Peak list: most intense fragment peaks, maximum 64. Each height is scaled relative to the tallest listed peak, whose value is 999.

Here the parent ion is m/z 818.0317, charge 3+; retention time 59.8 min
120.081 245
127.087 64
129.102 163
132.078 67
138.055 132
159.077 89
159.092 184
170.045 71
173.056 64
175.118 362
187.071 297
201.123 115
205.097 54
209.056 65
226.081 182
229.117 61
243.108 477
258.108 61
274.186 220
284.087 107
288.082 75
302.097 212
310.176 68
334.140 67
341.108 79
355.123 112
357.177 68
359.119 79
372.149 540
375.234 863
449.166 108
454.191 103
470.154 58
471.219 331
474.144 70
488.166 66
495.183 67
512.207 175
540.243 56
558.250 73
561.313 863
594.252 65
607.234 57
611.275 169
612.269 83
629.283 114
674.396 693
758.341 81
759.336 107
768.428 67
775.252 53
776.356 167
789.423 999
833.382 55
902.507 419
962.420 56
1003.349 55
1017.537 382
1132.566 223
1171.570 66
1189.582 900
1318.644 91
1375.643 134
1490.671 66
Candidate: NQEVSAFGEDGEGDDLDLWTVR
Posterior probability: 0.99
Alternative assignments: none close
Formula: C104H154N28O41
Monoisotopic mass: 2451.0826 Da
Error: -3.8 ppm
Share of listed intensity explained: 87%
Bond coverage: 19 of 21
Protein: Stromal cell-derived factor 2-like protein 1 (SDF2L1, Q9HCN8)
Residues: 127-148
Organism: Homo sapiens
Assignments: 120.08 imm F, 159.08 internal SA, 159.09 imm W, 173.06 internal DG, 175.12 y1, 187.07 internal GE, 201.12 internal TV, 205.10 internal FG, 226.08 b2-NH3, 229.12 internal EV, 243.11 b2, 258.11 internal QE, 274.19 y2, 284.09 internal GED-H2O, 288.08 internal GDD, 302.10 internal GED, 334.14 internal FGE, 355.12 b3-NH3, 357.18 internal QEV, 359.12 internal GEDG, 372.15 b3, 375.23 y3, 449.17 internal FGED, 454.19 b4-NH3, 471.22 b4, 540.24 b5-H2O, 558.25 b5, 561.31 y4, 611.28 b6-H2O, 629.28 b6, 674.40 y5, 758.34 b7-H2O, 759.34 b7-NH3, 776.36 b7, 789.42 y6, 833.38 b8, 902.51 y7, 962.42 b9, 1017.54 y8, 1132.57 y9, 1171.57 y10-H2O, 1189.58 y10, 1375.64 y12, 1490.67 y13

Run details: The analysed material came from Homo sapiens. Frag. method: HCD.